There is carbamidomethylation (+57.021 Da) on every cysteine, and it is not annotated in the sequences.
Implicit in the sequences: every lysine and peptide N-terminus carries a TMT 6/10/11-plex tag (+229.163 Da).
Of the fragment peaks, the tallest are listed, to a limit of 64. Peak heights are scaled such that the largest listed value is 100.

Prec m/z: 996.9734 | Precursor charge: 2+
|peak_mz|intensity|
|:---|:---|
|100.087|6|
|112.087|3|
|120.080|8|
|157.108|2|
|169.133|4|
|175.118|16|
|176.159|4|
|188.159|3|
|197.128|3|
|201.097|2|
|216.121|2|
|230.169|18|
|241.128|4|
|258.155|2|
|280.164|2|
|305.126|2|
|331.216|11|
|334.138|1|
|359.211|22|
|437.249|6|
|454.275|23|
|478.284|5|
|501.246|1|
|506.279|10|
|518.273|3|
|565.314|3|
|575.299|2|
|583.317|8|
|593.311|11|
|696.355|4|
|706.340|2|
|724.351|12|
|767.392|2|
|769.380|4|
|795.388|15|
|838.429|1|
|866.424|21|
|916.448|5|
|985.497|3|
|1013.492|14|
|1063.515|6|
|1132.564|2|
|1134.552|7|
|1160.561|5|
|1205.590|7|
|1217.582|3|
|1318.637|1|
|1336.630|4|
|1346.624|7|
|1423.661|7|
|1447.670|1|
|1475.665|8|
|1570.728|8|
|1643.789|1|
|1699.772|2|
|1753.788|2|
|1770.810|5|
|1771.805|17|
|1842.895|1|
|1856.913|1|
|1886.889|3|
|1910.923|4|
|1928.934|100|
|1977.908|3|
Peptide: EFSMAAFFGEEPVM[+15.9949]R (almost certain)
Modifications: oxidation on M14
Formula: C87[13C]4H134N19[15N]O26S2
Intensity explained: 62%
Bond coverage: 12 of 14
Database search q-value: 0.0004
Residues the ladder does not order: P12-M14
Peak assignments:
| m/z | ion |
|---|---|
| 175.118 | y1 |
| 518.273 | y4 |
| 359.211 | b1 |
| 506.279 | b2 |
| 593.311 | b3 |
| 724.351 | b4 |
| 795.388 | b5 |
| 866.424 | b6 |
| 1013.492 | b7 |
| 1160.561 | b8 |
| 1217.582 | b9 |
| 1346.624 | b10 |
| 1475.665 | b11 |
| 157.108 | y1-H2O |
| 258.155 | y2-CH4SO |
| 305.126 | y2-NH3 |
| 454.275 | y4-CH4SO |
| 501.246 | y4-NH3 |
| 583.317 | y5-CH4SO |
| 769.380 | y7-CH4SO |
| 916.448 | y8-CH4SO |
| 1063.515 | y9-CH4SO |
| 1134.552 | y10-CH4SO |
| 1205.590 | y11-CH4SO |
| 1336.630 | y12-CH4SO |
| 1423.661 | y13-CH4SO |
| 1570.728 | y14-CH4SO |
| 575.299 | b3-H2O |
| 706.340 | b4-H2O |
| 331.216 | a1 |
| 478.284 | a2 |
| 565.314 | a3 |
| 696.355 | a4 |
| 767.392 | a5 |
| 838.429 | a6 |
| 985.497 | a7 |
| 1132.564 | a8 |
| 1447.670 | a11 |
| 334.138 | internal-FGE |
| 112.087 | R-NH3 immonium |
| 120.080 | F immonium |
| 230.169 | whole tag |

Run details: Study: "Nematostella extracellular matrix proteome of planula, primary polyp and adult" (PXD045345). Species sampled: Nematostella vectensis. The sample: material: decellularized mesoglea (extracellular matrix). The enzyme used for digestion was trypsin. The data come from Q Exactive.